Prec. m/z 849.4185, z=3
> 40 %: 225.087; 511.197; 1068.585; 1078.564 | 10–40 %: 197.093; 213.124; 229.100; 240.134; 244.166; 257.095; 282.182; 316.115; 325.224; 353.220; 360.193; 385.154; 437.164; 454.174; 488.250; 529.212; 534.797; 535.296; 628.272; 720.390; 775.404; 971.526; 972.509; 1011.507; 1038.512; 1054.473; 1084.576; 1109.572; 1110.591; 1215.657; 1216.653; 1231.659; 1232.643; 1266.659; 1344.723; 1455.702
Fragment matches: {"a2": 229.100, "b2": 257.095, "DEA internal": 316.115, "b3": 385.154, "b4-H2O": 454.174, "b5-H2O": 511.197, "b5": 529.212, "y10(2+)": 534.797, "y10(2+) iso1": 535.296, "b6": 628.272, "y7": 775.404, "y9": 971.526, "y10": 1068.585, "y11": 1215.657, "y11 iso1": 1216.653}
First choice: C[Pyro-carbamidomethyl]LQSGVLFQDEAFPPVSHSLGFK (0.40)
Observed mass: 2545.234 Da

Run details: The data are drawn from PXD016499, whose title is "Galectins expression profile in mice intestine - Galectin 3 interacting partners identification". The sample originates from Mus musculus. The sample: strain: C57BL/6; material: jejunum enterocytes. Cleaved with trypsin. The experiment used HCD for fragmentation.